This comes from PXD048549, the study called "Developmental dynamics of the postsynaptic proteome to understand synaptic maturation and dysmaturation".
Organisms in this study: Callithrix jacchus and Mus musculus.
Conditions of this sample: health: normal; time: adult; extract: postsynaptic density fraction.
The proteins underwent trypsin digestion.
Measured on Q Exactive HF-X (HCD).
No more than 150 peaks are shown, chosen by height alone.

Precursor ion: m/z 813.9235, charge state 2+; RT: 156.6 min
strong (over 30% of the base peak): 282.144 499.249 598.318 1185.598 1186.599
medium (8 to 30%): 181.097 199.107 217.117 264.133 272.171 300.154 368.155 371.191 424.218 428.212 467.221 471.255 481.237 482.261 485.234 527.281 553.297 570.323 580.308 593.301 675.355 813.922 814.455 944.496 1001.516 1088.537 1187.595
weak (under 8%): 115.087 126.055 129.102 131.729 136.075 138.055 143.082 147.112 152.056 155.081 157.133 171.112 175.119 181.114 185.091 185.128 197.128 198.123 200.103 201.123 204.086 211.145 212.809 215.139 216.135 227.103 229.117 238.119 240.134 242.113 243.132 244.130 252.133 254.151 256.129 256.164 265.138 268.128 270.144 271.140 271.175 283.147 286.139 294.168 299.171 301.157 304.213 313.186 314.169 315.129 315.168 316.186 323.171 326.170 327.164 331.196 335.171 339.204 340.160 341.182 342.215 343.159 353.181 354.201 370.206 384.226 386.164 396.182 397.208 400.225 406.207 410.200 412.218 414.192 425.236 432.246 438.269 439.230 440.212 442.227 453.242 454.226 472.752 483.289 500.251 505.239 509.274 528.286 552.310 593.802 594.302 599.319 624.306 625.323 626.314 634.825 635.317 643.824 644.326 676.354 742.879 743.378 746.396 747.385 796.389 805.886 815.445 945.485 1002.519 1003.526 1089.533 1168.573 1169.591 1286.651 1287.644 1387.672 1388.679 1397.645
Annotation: 1185.60 = y11, 1186.60 = y11 iso1, 282.14 = PTT-H2O internal, 598.32 = a7, 300.15 = PTT internal, 593.30 = y11++, 944.50 = y8, 424.22 = b5-H2O, 371.19 = APTT internal, 272.17 = y2, 1001.52 = y9, 675.36 = y5, 1088.54 = y10, 1187.60 = y11 iso2, 1286.65 = y12, 742.88 = y14++, 634.83 = y12-H2O++, 1002.52 = y9 iso1, 400.23 = y3, 593.80 = y11++ iso1, 643.82 = y12++, 343.16 = TPSG internal, 238.12 = GPT-H2O internal, 397.21 = PTTP internal, 743.38 = y14++ iso1, 1287.64 = y12 iso1, 323.17 = b4-H2O, 746.40 = y6, 442.23 = b5, 440.21 = PSGPT internal, 1387.67 = y13, 635.32 = y12-NH3++, 175.12 = y1, 1089.53 = y10 iso1, 644.33 = y12++ iso1, 313.19 = a4, 283.15 = PTT-H2O internal iso1, 115.09 = a2, 676.35 = y5 iso1, 1003.53 = y9 iso2, 286.14 = TPS internal, 240.13 = b3, 594.30 = y11++ iso2, 599.32 = a7 iso1, 1388.68 = y13 iso1, 327.16 = GPTA internal, 256.13 = GPT internal, 268.13 = TPS-H2O internal, 341.18 = b4, 143.08 = b2, 242.11 = PSG internal, 252.13 = APT-H2O internal, 301.16 = PTT internal iso1, 472.75 = y8++, 626.31 = b7, 1168.57 = y11-NH3, 270.14 = APT internal
Assignment: AAPTTPSGPTAFQQPR
Confidence in the match: 90%
Other possibilities: none in contention
Molecular formula: C71H111N21O23
Calculated monoisotopic mass: 1625.8162 Da
Mass error: +10.0 ppm
Intensity explained: 44%
Protein: Bassoon presynaptic cytomatrix protein (BSN, F6T4B8)
Termini: one end was not made by the enzyme